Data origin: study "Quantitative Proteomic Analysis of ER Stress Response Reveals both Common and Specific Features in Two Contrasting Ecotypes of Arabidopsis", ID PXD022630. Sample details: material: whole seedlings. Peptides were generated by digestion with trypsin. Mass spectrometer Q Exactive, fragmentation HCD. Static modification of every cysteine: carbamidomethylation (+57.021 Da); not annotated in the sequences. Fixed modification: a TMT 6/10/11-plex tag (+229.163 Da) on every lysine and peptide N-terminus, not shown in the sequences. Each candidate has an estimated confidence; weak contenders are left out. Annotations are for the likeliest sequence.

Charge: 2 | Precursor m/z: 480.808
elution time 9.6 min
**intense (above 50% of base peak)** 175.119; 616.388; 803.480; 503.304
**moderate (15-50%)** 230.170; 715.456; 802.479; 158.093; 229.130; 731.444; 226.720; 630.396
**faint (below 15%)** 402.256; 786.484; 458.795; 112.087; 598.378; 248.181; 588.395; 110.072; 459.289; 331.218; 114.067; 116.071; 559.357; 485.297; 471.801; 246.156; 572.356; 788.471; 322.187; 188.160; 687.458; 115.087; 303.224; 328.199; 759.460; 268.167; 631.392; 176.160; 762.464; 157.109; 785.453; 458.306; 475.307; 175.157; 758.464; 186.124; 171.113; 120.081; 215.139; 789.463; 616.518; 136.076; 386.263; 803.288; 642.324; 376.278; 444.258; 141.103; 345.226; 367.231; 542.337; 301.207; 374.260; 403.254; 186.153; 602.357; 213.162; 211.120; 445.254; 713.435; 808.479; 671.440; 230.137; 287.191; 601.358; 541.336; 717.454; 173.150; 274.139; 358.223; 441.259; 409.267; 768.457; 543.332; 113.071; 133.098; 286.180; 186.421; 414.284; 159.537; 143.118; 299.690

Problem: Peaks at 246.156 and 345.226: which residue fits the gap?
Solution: The residue matching the gap of 99.070 is valine (V), residue mass 99.068.

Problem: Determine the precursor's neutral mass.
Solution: The neutral mass is 959.601 Da, from (m/z − 1.00728) × 2.

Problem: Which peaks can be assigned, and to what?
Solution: y(1)+ 175.119, y(2)+ 246.156, y(3)+ 345.226, y(4)+ 458.306, y(5)+ 559.357, y(6)+ 630.396, b(1)+ 331.218, b(2)+ 402.256, b(3)+ 503.304, b(4)+ 616.388, b(5)+ 715.456, y(1)-H2O+ 157.109, y(1)-NH3+ 158.093, y(2)-NH3+ 229.130, y(3)-NH3+ 328.199, b(3)-H2O+ 485.297, b(4)-H2O+ 598.378, a(1)+ 303.224, a(2)+ 374.260, a(3)+ 475.307, a(4)+ 588.395, a(5)+ 687.458, p-H2O++ 471.801, int(VA-CO) 143.118, int(VA) 171.113, int(LV) 213.162, int(TL) 215.139, int(ATL-H2O) 268.167, int(ATL) 286.180, Imm-R-NH3 112.087, whole tag 230.170, y(2)-NH3+ isotope 230.137, b(2)+ isotope 403.254, y(6)+ isotope 631.392

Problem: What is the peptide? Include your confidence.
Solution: TATLVAR 90%

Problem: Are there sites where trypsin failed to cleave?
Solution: Zero.

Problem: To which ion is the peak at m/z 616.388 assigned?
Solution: m/z 616.388 = b(4)+; the first 4 residues (TATL), charge 1+.

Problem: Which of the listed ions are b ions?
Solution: b1, b2, b3, b4 and b5.

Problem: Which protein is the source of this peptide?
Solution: Selenoprotein O (AXX17_At5g12450, A0A178U9F5), residues 365 to 371 (shared; other genes: 5).